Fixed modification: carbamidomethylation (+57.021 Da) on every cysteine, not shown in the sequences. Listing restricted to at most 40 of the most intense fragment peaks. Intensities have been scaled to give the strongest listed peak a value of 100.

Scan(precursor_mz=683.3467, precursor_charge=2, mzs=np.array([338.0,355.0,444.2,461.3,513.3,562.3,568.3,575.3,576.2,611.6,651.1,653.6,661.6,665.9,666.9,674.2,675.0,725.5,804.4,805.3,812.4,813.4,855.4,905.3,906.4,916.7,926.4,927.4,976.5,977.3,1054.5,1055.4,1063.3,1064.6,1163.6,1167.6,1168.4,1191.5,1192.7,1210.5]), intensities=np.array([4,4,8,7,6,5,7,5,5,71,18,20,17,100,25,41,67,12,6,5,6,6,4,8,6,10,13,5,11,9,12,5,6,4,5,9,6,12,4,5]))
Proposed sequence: (+42.01)-RLQNSYTASQR [80%]; else another sequence or form [20%]
Fragment matches: 444.2: y4-NH3+, 461.3: y4+, 562.3: y5+, 575.3: y10-H2O++, 674.2: parent-H2O++, 725.5: y6+, 804.4: b6+, 812.4: y7+, 926.4: y8+, 927.4: y8+ isotope, 976.5: b8+, 1054.5: y9+, 1055.4: y9+ isotope, 1163.6: a10+, 1167.6: y10+, 1168.4: y10+ isotope, 1191.5: b10+, 1192.7: b10+ isotope

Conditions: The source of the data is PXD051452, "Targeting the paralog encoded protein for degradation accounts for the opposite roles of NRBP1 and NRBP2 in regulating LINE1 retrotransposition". Species sampled: Homo sapiens. Sample conditions: strain: MCF-7; material: cells; extract: immunoprecipitate, in-gel trypsin digest. The protease here was trypsin. Fragment masses are of low resolution, good to about 0.5 m/z.